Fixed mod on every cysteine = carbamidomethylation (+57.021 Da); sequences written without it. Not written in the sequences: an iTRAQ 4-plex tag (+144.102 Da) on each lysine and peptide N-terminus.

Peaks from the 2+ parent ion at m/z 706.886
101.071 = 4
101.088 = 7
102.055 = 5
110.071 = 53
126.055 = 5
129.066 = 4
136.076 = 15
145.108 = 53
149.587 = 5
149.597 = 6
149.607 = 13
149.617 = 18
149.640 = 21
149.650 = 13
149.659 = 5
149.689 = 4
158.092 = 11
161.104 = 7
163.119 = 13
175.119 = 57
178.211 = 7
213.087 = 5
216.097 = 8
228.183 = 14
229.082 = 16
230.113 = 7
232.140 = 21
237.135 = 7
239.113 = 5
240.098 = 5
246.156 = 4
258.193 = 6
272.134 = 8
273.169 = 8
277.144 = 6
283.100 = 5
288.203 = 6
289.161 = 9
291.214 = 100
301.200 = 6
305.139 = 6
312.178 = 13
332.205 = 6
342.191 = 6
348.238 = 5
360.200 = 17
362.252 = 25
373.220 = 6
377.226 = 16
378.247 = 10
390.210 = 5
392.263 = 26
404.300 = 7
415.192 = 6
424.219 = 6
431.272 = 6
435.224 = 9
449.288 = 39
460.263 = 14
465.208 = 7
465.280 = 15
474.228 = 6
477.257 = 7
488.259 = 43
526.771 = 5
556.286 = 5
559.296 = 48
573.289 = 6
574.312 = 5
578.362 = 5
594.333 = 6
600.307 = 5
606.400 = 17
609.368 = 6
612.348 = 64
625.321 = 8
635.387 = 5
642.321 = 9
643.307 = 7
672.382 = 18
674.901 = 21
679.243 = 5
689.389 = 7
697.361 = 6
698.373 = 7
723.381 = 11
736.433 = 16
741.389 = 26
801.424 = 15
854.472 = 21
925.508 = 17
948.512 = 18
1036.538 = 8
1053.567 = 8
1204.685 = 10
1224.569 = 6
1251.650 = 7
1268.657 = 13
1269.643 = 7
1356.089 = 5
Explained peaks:
101.071 → imm. Q
102.055 → imm. E
136.076 → imm. Y
145.108 → tag ion
232.140 → b1
291.214 → y1
332.205 → a2
342.191 → b2-H2O
360.200 → b2
392.263 → y2
431.272 → y3-H2O
449.288 → y3
460.263 → a3
488.259 → b3
559.296 → b4
594.333 → y4-H2O
612.348 → y4
672.382 → b5
698.373 → precursor-NH3^2
723.381 → y5-H2O
741.389 → y5
801.424 → b6
854.472 → y6
925.508 → y7
1036.538 → y8-NH3
1053.567 → y8
Proposed sequence: SQQALEYGTK
Match confidence: very strong
Chemical formula: C56[13C]6H101N15[15N]2O20
Theoretical neutral mass: 1411.7551 Da
Intensity explained: 45%
Backbone bonds with an ion: 9 of 9
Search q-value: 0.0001
Protein: Succinate--CoA ligase [ADP/GDP-forming] subunit alpha, mitochondrial (Suclg1, Q9WUM5)
Residues: 72-81
Termini: one end was not made by the enzyme

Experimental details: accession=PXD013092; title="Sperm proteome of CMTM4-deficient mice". Derived from Mus musculus. Sample details: material: sperm; itraq mix: Cmtm4 knockout and wild type. For digestion, trypsin was used. The instrument was Q Exactive.